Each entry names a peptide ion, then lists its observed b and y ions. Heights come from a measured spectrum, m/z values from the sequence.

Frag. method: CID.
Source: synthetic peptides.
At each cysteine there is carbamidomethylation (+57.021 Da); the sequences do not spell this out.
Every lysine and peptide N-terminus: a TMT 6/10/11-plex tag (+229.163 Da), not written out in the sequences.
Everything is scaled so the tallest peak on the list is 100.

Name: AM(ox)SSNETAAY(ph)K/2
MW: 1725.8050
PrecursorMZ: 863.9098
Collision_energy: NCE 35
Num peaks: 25
301.2073 35 b1
376.2757 64 y1
431.7173 6 y5^2
448.2427 32 b2
496.2386 8 y6^2
535.2748 15 b3
553.2601 13 y7^2
596.7761 5 y8^2
619.3054 57 y2
622.3068 30 b4
640.2921 7 y9^2
690.3425 93 y3
713.8098 14 y10^2
736.3497 37 b5
761.3796 100 y4
865.3923 2 b6
966.4400 37 b7
991.4699 13 y6
1037.4771 28 b8
1105.5128 44 y7
1108.5142 34 b9
1192.5448 24 y8
1279.5769 28 y9
1351.5438 26 b10
1426.6123 10 y10

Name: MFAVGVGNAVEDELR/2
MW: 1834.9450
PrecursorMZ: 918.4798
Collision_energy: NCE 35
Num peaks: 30
288.2030 13 y2
361.2107 24 b1
417.2456 31 y3
473.2354 3 y8^2
501.7462 12 y9^2
508.2791 40 b2
532.2725 16 y4
551.2804 10 y10^2
579.3162 74 b3
661.3151 8 y5
678.3846 64 b4
735.4061 43 b5
760.3835 7 y6
831.4207 11 y7
834.4745 44 b6
891.4960 10 b7
945.4636 9 y8
1002.4850 58 y9
1005.5389 11 b8
1076.5760 14 b9
1101.5535 17 y10
1158.5750 100 y11
1175.6444 15 b10
1257.6433 41 y12
1304.6870 16 b11
1328.6804 32 y13
1419.7140 38 b12
1475.7489 37 y14
1548.7566 21 b13
1661.8406 9 b14

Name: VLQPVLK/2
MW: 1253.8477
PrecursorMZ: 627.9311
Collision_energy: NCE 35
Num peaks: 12
329.2386 29 b1
376.2757 16 y1
442.3227 31 b2
489.3598 13 y2
570.3813 86 b3
588.4282 3 y3
667.4340 2 b4
685.4810 100 y4
766.5024 7 b5
813.5396 16 y5
879.5865 9 b6
926.6236 37 y6

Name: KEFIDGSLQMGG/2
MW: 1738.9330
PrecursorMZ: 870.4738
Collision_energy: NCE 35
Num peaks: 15
574.8394 1 b6^2
587.4281 2 b1
618.3555 13 b7^2
649.2974 2 y7
674.8975 17 b8^2
716.4707 4 b2
738.9268 100 b9^2
804.4470 29 b10^2
832.9578 17 b11^2
976.6232 5 b4
1091.6501 17 b5
1148.6716 1 b6
1235.7036 3 b7
1348.7877 5 b8
1476.8462 1 b9

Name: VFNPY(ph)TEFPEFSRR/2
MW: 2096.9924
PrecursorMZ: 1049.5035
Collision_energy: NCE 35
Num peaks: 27
329.2386 5 b1
331.2201 3 y2
418.2521 2 y3
476.3070 12 b2
565.3205 4 y4
590.3500 31 b3
687.4027 2 b4
694.3631 2 y5
706.3057 2 y10^2
754.8322 3 y11^2
791.4158 19 y6
885.3878 9 y13^2
930.4324 3 b5
938.4843 17 y7
962.4476 21 b13^2
1031.4801 100 b6
1067.5269 6 y8
1160.5227 12 b7
1168.5746 4 y9
1307.5911 17 b8
1411.6042 8 y10
1508.6570 28 y11
1533.6864 6 b10
1622.7000 8 y12
1767.7869 3 b12
1769.7683 7 y13
1923.8879 5 b13

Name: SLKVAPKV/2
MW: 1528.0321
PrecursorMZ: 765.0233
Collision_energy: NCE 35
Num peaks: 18
317.2022 6 b1
430.2863 6 b2
443.8099 4 b4^2
475.3441 5 y2
479.3285 10 b5^2
527.8549 4 b6^2
550.3838 10 y6^2
572.3969 100 y3
606.9258 23 y7^2
643.4340 50 y4
706.4838 94 b7^2
742.5024 37 y5
787.5442 41 b3
886.6126 50 b4
957.6497 84 b5
1054.7025 2 b6
1099.7604 13 y6
1212.8444 7 y7

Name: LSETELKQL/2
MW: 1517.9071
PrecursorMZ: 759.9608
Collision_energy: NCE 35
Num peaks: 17
343.2543 28 b1
430.2863 27 b2
545.3213 1 y7^2
559.3289 27 b3
588.8373 2 y8^2
617.4184 24 y3
630.3842 100 b7^2
660.3766 11 b4
694.4135 99 b8^2
730.5024 29 y4
789.4192 29 b5
859.5450 12 y5
902.5032 18 b6
960.5927 32 y6
1089.6353 10 y7
1176.6674 44 y8
1259.7611 3 b7

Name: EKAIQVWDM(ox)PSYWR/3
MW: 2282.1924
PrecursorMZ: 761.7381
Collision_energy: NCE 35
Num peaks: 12
358.7390 7 b2^2
394.2575 7 b3^2
450.7996 20 b4^2
514.8289 40 b5^2
564.3631 53 b6^2
657.4027 13 b7^2
708.3464 20 y5
714.9162 100 b8^2
788.4339 13 b9^2
855.3818 27 y6
970.4088 7 y7
1156.4880 7 y8